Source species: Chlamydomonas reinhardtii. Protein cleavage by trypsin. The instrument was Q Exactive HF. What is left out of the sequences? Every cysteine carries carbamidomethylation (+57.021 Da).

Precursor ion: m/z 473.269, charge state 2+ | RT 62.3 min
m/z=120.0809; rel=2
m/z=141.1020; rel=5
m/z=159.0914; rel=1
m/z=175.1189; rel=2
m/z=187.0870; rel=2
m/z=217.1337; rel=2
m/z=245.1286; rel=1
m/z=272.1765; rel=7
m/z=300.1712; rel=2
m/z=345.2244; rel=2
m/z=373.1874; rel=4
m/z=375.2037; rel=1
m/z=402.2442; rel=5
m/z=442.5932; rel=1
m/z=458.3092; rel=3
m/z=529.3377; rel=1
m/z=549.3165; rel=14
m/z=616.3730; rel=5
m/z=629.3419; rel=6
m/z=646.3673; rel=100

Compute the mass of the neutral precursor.
944.523 Da, calculated as (m/z − 1.00728) × 2.

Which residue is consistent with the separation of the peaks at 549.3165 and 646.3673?
The difference is 97.0508, which corresponds to proline (P), residue mass 97.0528.

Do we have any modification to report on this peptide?
None.

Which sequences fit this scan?
LWPFQVR, high, 99%

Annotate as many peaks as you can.
imm(F) = 120.0809, imm(W) = 159.0914, y1 = 175.1189, int PF-CO = 217.1337, int PF = 245.1286, a2 = 272.1765, b2 = 300.1712, int PFQ = 373.1874, int FQV = 375.2037, y3 = 402.2442, y4 = 549.3165, y5-NH3 = 629.3419, y5 = 646.3673

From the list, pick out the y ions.
y1, y3, y4 and y5.

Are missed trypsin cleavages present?
None present.

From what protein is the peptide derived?
Heat shock 70 kDa protein (HSP70, P25840), residues 90 to 96 (shared; other genes: 1).